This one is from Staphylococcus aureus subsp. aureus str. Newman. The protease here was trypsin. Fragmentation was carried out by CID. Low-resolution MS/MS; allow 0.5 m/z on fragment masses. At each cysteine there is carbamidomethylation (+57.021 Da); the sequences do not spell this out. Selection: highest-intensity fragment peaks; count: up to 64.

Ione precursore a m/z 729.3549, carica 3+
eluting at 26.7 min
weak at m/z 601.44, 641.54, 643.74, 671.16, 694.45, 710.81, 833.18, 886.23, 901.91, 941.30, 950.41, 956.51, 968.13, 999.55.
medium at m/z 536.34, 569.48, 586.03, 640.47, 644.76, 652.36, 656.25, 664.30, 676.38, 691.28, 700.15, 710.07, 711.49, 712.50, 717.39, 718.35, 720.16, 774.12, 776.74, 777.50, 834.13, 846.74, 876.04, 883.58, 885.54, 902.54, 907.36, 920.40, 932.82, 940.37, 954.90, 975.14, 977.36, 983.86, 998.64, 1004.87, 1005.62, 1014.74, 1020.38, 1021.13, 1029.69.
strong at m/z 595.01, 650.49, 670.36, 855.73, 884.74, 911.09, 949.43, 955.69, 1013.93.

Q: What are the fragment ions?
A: 595.01 is y11^2+; 652.36 is y12^2+ +D; 710.07 is y13^2+ +D; 774.12 is y14^2+ +K; 855.73 is y15^2+ +Y; 640.47 is b5; 1020.38 is b18^2+; 641.54 is b5 isotope

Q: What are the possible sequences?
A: GYQQYKDDSQIRNPTSASK - secure

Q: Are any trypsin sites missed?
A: Yes, 2; the enzyme did not cut after K6 and R12.

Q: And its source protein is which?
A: Acyl-CoA dehydrogenase-related protein (NWMN_2186, A0A0H3KA00), residues 232 to 250.

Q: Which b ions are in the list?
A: b5 and b18.

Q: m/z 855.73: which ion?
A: Peak at m/z 855.73, assigned y15^2+: the last 15 residues (YKDDSQIRNPTSASK), charge 2+.